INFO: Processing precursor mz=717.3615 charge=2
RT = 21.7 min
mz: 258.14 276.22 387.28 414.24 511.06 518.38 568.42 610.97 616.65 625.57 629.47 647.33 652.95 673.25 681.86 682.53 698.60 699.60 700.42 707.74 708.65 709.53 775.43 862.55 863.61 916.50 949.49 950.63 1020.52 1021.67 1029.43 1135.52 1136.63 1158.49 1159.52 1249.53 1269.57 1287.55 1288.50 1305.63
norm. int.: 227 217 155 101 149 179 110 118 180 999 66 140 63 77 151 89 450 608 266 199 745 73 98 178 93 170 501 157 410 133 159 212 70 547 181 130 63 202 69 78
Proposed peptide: ALNDASSKELEEK (secure, 99%)
Calculated monoisotopic mass: 1432.7046 Da; Matched intensity: 75%; Residues whose order the peaks leave open: none
Assignments: 258.14 -> y2-H2O, 276.22 -> y2, 387.28 -> y3-H2O, 414.24 -> b4, 511.06 -> y9++, 518.38 -> y4, 568.42 -> y10++, 625.57 -> y11++, 629.47 -> y5-H2O, 647.33 -> y5, 681.86 -> y12++, 708.65 -> p-H2O++, 775.43 -> y6, 862.55 -> y7, 863.61 -> y7 iso1, 916.50 -> b9, 949.49 -> y8, 950.63 -> y8 iso1, 1020.52 -> y9, 1021.67 -> y9 iso1, 1029.43 -> b10, 1135.52 -> y10, 1136.63 -> y10 iso1, 1158.49 -> b11, 1159.52 -> b11 iso1, 1249.53 -> y11, 1269.57 -> b12-H2O, 1287.55 -> b12, 1288.50 -> b12 iso1

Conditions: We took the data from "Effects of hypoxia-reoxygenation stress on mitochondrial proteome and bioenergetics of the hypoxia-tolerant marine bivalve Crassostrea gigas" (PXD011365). The sample is from Magallana gigas. Sample details: material: gill mitochondria. The protease here was trypsin. Fragmentation was carried out by CID. Low-resolution MS/MS; allow 0.5 m/z on fragment masses.